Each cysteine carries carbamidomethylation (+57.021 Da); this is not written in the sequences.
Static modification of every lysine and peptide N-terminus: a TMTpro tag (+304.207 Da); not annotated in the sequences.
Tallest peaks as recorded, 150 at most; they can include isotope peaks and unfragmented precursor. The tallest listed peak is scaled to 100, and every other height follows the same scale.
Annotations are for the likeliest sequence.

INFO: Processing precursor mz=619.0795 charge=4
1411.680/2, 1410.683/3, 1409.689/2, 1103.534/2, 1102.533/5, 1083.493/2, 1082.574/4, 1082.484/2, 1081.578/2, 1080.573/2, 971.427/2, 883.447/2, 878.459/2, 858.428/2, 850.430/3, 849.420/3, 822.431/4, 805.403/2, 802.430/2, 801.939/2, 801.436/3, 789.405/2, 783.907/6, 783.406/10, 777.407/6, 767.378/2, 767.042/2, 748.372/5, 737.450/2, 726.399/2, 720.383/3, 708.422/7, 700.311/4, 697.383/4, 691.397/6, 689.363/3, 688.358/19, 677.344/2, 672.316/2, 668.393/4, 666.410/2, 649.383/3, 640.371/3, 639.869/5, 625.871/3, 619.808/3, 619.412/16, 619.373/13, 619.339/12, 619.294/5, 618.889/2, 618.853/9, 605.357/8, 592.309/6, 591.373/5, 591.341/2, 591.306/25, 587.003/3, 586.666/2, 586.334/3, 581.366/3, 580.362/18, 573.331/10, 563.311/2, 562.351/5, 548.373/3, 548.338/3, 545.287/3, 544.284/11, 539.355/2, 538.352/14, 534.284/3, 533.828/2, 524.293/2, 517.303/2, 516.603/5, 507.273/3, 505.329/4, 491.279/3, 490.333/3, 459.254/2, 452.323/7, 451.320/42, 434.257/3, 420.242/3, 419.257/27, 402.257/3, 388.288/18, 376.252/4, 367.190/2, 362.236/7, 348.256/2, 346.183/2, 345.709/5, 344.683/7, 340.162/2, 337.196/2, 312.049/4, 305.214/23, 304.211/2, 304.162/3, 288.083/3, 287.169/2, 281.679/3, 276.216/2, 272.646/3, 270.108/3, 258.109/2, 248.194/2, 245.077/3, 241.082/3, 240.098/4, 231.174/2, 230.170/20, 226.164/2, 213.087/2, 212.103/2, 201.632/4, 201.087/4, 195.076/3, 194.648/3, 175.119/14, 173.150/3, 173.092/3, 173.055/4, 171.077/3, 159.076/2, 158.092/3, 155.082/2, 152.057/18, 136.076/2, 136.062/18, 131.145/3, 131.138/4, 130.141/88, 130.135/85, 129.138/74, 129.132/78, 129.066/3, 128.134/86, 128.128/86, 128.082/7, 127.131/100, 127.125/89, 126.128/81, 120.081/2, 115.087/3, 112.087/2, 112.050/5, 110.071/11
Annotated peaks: y1 +K at 451.320 | y1^2+ at 226.164 | y2 +E at 580.362 | y3 +Q at 708.422 | b1 +G at 362.236 | b2 +G at 419.257 | b4 +PG at 573.331 | b5 +D at 688.358 | b6 +T at 789.405 | b8^2+ +GK at 639.869 | b9^2+ +D at 697.383 | b11^2+ +GD at 783.406 | b13^2+ +AE at 883.447 | y2-H2O at 562.351 | y2-H2O^2+ at 281.679 | y3-NH3 at 691.397 | y3-H2O^2+ at 345.709 | internal GPG at 212.103 | internal PGD at 270.108 | internal DGD at 288.083 | internal GKD at 605.357 | internal KDGD at 720.383 | intact tag at 305.214 | reporter at 126.128 | reporter at 127.125 | reporter at 127.131 | reporter at 128.128 | reporter at 128.134 | reporter at 129.132 | reporter at 129.138 | reporter at 130.135 | reporter at 130.141 | reporter at 131.138 | reporter at 131.145 | y1 isotope at 452.323 | y2 isotope at 581.366 | b8^2+ isotope at 640.371 | b5 isotope at 689.363 | b11^2+ isotope at 783.907
Peptide: GGPGDTGKDGDAEQEK (confidence 0.99)
Calculated monoisotopic mass: 2472.2914 Da | Precursor error: -1.0 ppm | Matched intensity: 68% | Backbone bonds with an ion: 11 of 15 | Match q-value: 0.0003 | Precursor neutral mass: 2472.289 Da | Order taken from the database: P3-G4, G7-K8, G10-D11, A12-E13

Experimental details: Sample from Homo sapiens. For digestion, trypsin was used. Precursors were fragmented using HCD; instrument: Orbitrap Exploris 480.